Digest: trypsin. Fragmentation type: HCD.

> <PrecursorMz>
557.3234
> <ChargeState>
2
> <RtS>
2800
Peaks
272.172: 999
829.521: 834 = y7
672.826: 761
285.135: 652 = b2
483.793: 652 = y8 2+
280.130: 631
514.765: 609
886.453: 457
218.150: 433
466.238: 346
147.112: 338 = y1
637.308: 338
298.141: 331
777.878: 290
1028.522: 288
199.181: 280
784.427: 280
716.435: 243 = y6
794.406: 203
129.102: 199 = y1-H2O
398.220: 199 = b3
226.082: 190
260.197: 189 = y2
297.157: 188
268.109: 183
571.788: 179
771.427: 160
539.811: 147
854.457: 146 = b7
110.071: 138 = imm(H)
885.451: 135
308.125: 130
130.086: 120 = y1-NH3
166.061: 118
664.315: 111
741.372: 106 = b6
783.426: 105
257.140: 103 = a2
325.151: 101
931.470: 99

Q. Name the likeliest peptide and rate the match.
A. {"FHLQNTIIK": "confident, 99%"}

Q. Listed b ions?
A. b2, b3, b6 and b7.

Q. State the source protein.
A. Egghead protein (Zeste-white 4 protein), glycosyltransferase family 2 protein (Rt10032_c01g0358, A0A511K7L8, Rhodotorula toruloides), residues 1032 to 1040; the same sequence is also encoded elsewhere (other genes: 3).